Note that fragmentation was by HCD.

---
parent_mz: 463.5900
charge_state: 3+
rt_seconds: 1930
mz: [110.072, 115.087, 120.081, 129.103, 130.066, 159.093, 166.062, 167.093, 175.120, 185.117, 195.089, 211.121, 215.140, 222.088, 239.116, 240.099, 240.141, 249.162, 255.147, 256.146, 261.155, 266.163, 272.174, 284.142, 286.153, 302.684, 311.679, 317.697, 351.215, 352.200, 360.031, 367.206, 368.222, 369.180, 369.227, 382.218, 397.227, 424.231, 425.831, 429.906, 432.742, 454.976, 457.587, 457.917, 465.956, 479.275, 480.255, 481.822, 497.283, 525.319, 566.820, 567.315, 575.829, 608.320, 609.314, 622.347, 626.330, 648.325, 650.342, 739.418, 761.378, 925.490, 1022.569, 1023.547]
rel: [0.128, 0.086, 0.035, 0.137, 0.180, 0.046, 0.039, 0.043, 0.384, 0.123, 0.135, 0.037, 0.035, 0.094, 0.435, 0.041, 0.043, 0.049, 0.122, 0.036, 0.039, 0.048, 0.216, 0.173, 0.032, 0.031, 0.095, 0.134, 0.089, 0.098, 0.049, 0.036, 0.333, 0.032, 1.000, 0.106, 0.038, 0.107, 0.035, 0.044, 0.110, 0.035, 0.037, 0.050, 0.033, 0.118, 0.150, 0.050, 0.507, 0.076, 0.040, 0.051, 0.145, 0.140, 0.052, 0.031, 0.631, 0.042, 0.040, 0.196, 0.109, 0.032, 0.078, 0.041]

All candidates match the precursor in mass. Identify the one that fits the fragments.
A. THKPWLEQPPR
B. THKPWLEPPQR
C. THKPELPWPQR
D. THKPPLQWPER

Option A, THKPWLEQPPR. Matched b and y ions stand at 13 for A, 10 for B, 5 for C and 5 for D.

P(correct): 99%
Fragment annotation: 110.072: imm H, 159.093: imm W, 175.120: y1, 185.117: y3^2, 211.121: a2, 239.116: b2, 255.147: y2-17, 256.146: internal-PW-28, 266.163: internal-HK, 272.174: y2, 284.142: internal-PW, 351.215: y3-18, 352.200: y3-17, 367.206: b3, 369.227: y3, 382.218: b6^2, 397.227: internal-PWL, 429.906: y10^3, 457.587: precursor-18^3, 457.917: precursor-17^3, 479.275: y4-18, 480.255: y4-17, 497.283: y4, 525.319: internal-KPWL, 566.820: y9-18^2, 567.315: y9-17^2, 575.829: y9^2, 608.320: y5-18, 609.314: y5-17, 622.347: a5, 626.330: y5, 650.342: b5, 739.418: y6, 925.490: y7